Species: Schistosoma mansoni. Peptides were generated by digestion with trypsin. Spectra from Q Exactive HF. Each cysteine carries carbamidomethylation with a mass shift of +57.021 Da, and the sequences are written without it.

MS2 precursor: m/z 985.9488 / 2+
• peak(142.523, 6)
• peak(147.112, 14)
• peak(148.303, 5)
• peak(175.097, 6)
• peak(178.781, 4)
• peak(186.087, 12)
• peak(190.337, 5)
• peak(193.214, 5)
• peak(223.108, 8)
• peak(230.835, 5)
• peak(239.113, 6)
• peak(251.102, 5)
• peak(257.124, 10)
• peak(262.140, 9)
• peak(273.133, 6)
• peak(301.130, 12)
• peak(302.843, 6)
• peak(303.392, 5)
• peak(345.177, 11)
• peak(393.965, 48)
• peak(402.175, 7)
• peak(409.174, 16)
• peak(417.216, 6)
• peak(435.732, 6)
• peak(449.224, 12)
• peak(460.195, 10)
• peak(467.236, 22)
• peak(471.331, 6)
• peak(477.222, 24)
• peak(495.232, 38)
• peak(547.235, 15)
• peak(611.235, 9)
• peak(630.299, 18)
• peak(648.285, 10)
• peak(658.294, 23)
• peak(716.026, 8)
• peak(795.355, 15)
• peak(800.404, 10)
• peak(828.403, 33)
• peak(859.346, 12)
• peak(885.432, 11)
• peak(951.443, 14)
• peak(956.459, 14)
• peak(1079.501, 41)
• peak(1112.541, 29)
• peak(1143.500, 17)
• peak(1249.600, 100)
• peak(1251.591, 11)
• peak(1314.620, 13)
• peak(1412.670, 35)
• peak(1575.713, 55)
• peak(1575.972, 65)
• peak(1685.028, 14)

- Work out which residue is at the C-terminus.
  Lysine [K].

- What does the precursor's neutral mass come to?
  From (m/z − 1.00728) × 2 we get 1969.883 Da.

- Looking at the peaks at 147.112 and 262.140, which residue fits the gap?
  Delta = 115.028; match: aspartate (D) (residue mass 115.027).

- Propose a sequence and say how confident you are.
  1. ANATHYGLGAGVFTSDM[Oxidation]DK [0.99]

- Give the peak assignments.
  y1 147.112, y2 262.140, y3 409.174, y5 611.235, y7 859.346, y11 1143.500, b2 186.087, b3 257.124, b5 495.232, b6 658.294, b8 828.403, b9 885.432, b10 956.459, b12 1112.541, y3-CH4SO 345.177, y5-CH4SO 547.235, y6-CH4SO 648.285, y7-CH4SO 795.355, y9-CH4SO 951.443, y11-CH4SO 1079.501, y13-CH4SO 1249.600, y14-CH4SO 1412.670, b3-H2O 239.113, b5-H2O 477.222, a5 467.236, a6 630.299, a8 800.404, int(THY) 402.175

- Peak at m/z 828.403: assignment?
  Assignment for m/z 828.403: b8, i.e. the first 8 residues (ANATHYGL), charge 1+.

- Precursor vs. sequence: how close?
  The m/z should be 985.9493 in theory, so the error is -0.5 ppm.

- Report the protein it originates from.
  Aldehyde dehydrogenase,putative (G4LWI3), residues 411 to 429; it is shared, with other genes numbering 2.